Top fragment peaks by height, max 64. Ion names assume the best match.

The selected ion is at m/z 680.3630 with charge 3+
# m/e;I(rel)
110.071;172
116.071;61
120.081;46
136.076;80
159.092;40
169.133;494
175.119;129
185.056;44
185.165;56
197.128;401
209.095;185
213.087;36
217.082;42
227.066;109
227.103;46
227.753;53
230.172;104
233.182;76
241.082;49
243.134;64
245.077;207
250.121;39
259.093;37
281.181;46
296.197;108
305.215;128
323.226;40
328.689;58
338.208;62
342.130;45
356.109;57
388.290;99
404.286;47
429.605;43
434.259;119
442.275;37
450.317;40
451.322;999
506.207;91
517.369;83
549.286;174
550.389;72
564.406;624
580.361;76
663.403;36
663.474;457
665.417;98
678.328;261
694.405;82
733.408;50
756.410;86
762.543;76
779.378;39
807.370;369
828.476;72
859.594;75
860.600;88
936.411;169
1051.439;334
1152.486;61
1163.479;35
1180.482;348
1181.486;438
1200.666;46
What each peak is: {"int. PV-CO": 169.133, "int. PV": 197.128, "int. DE-CO": 217.082, "int. DE-H2O": 227.066, "int. EP": 227.103, "int. EE-H2O": 241.082, "int. DE": 245.077, "int. EE": 259.093, "int. PVV": 296.197, "intact tag": 305.215, "int. DEP": 342.130, "b1": 434.259, "y1": 451.322, "b2": 549.286, "y2": 564.406, "y3": 663.474, "b3": 678.328, "y4": 762.543, "a4": 779.378, "b4": 807.370, "y5": 859.594, "b5": 936.411, "b6": 1051.439, "a7": 1152.486, "b7": 1180.482, "b7 iso1": 1181.486}
Possible peptides: {"[TMTpro]-EDEEEDEPVVIK[TMTpro]": "99%"}
Molecular formula: C76[13C]14H145N15[15N]4O33
Calculated monoisotopic mass: 2038.0603 Da
Backbone bonds with an ion: 11 of 11
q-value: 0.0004
From protein: Targeting protein for Xklp2 (TPX2, Q9ULW0)
Stretches of unproven order: none

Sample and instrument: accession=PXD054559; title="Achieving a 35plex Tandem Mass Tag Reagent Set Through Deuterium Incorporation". organism=Homo sapiens. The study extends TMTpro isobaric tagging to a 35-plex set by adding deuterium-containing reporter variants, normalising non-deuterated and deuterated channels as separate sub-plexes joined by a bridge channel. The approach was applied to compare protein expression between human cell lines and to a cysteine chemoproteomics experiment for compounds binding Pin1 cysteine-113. The peptides result from digestion with trypsin. Ions fragmented via HCD.